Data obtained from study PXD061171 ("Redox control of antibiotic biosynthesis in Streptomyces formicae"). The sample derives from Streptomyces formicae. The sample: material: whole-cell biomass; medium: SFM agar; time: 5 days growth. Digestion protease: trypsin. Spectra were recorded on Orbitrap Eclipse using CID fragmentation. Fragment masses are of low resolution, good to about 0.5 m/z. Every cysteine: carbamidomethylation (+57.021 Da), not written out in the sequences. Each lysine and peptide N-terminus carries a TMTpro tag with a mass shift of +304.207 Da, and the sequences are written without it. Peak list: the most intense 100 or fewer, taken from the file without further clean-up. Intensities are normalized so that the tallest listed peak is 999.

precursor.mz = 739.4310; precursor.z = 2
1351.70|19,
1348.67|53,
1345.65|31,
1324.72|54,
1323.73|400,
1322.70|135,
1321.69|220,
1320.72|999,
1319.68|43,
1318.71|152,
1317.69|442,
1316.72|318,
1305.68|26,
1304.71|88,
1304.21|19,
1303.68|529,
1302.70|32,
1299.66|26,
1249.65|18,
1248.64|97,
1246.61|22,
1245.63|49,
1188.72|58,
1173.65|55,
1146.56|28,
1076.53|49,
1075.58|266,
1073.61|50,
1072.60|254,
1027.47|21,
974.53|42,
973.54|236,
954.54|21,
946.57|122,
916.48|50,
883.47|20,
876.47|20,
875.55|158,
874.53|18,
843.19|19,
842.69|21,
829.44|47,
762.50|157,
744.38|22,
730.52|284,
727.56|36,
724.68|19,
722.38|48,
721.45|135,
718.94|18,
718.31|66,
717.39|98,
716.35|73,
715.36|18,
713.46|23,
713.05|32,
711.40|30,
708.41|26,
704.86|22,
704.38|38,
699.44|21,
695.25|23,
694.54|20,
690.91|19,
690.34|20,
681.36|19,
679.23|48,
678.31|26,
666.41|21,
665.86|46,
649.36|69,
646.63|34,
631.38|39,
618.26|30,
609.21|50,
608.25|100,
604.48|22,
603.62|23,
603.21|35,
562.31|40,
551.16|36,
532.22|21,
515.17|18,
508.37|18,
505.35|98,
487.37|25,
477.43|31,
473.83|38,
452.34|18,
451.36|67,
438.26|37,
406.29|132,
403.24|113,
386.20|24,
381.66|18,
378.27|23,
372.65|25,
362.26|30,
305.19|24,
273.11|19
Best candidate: TVGSLLAEIDR, 0.99
Modified residues: only the fixed ones
Formula: C58[13C]7H113N15[15N]2O21
Explained intensity: 38%
Source protein: Long-chain-fatty-acid--CoA ligase (KY5_6714, A0A291QJH5)
Protein positions: 163-173
Species: Streptomyces formicae
Measured neutral mass: 1476.847 Da
Peak labels: 1303.68 b10; 730.52 p-H2O(2+); 1075.58 b8; 1072.60 y10; 973.54 y9; 875.55 b6; 762.50 b5; 406.29 b1; 946.57 b7; 403.24 y3; 505.35 b2; 716.35 y6; 649.36 b4; 1188.72 b9; 916.48 y8; 1073.61 y10 M+1; 1076.53 b8 M+1; 829.44 y7; 974.53 y9 M+1; 562.31 b3; 631.38 b4-H2O; 477.43 a2; 386.20 y3-NH3; 378.27 a1; 744.38 b5-H2O; 699.44 y6-NH3; 532.22 y4; 876.47 b6 M+1